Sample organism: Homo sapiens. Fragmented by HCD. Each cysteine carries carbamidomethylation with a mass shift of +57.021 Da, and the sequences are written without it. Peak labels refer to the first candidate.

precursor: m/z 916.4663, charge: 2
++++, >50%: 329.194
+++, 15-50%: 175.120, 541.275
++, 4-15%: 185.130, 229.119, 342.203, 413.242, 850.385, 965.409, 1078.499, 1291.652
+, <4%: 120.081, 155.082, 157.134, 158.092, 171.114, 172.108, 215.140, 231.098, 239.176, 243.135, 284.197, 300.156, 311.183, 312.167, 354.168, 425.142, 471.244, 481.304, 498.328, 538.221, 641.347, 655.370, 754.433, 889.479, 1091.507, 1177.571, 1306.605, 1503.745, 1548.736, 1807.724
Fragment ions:
- y1, 175.120
- y3, 329.194
- y5, 541.275
- y8, 850.385
- y9, 965.409
- y10, 1078.499
- y11, 1177.571
- y12, 1306.605
- y14, 1548.736
- b2, 185.130
- b3, 284.197
- b4, 413.242
- b6, 655.370
- b7, 754.433
- b12, 1291.652
- b14, 1503.745
- y1-NH3, 158.092
- y3-H2O, 311.183
- y3-NH3, 312.167
- a2, 157.134
- internal PG, 155.082
- internal AV, 171.114
- internal EL-CO, 215.140
- internal VE, 229.119
- internal EL, 243.135
- internal AVE, 300.156
- internal VEL, 342.203
- internal DGHD, 425.142
- internal VELE, 471.244
ID: LAVELEVLDGHDPDPGR
Assignment confidence: near certain
Close rivals: nothing close
Mods: none; Share of listed intensity explained: 93%; Observed mass: 1830.918 Da